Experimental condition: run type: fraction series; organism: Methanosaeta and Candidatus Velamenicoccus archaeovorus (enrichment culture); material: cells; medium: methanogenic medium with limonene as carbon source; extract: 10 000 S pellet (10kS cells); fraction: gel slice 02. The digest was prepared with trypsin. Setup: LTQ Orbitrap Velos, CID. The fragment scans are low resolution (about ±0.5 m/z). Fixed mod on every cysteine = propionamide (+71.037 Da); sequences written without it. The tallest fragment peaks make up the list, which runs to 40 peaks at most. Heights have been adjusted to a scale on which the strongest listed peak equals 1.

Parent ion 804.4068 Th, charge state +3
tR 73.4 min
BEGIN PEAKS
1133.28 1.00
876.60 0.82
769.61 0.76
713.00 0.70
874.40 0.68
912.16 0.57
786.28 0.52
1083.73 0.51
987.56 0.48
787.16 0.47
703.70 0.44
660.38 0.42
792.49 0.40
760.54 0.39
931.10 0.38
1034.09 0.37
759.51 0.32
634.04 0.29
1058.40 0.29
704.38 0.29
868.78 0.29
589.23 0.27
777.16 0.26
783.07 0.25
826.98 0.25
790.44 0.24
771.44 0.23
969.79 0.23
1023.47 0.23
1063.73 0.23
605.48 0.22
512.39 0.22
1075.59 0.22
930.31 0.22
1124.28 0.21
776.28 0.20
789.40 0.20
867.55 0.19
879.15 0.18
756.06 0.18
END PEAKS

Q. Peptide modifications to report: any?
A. Yes, it has oxidation on M8.

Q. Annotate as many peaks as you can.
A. 589.23: y5; 660.38: y6; 759.51: y7; 874.40: y8; 987.56: y9; 1058.40: y10; 1023.47: b8; 512.39: b8 2+; 605.48: b9 2+; 634.04: b10 2+; 713.00: b12 2+; 769.61: b13 2+; 826.98: b14 2+; 912.16: b16 2+; 969.79: b17 2+; 1034.09: b18 2+; 1083.73: b19 2+; 1133.28: b20 2+; 867.55: b15-H2O 2+; 1124.28: b20-H2O 2+; 876.60: b15 2+ or b7

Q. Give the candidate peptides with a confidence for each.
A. {"RQPAFLYM[Oxidation]WGSALDVADEVVK": "confident, 99%"}

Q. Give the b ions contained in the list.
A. b8, b9, b10, b12, b13, b14, b16, b17, b18, b19 and b20.

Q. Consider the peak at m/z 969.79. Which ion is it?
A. Peak at m/z 969.79, assigned b17 2+: the first 17 residues (RQPAFLYMWGSALDVAD), charge 2+.